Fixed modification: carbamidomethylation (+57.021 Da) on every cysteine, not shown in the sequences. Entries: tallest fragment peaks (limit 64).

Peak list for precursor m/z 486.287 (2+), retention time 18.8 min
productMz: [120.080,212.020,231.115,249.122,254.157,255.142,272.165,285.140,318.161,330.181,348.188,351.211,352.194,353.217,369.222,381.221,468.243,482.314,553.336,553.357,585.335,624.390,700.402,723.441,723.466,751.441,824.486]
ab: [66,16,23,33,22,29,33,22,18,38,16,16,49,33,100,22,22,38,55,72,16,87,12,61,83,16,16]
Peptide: FTVAAIPPR (confidence 0.99)
Calculated mass: 970.5600 Da; Explained intensity: 73%; Cleavages seen: 7 of 8; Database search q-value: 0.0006; Measured neutral mass: 970.559 Da; Order not fixed by the main ion series: P8-R9
Peaks accounted for: 369.222 = y3; 624.390 = y6; 120.080 = immonium F; 723.441 = y7; 553.336 = y5; 352.194 = y3-NH3; 330.181 = b3-H2O; 482.314 = y4; 249.122 = b2; 272.165 = y2; 353.217 = internal AAIP; 255.142 = y2-NH3; 231.115 = b2-H2O; 254.157 = y2-H2O; 348.188 = b3; 351.211 = y3-H2O; 585.335 = b6-H2O; 824.486 = y8; 700.402 = b7

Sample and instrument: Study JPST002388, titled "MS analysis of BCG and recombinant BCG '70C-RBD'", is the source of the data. Sample conditions: organism: Mycobacterium bovis BCG; medium: Sauton medium; extract: SDS-PAGE gel band, in-gel trypsin digest. Enzymatic digestion was performed using trypsin. The mass spectrometer was TripleTOF 5600.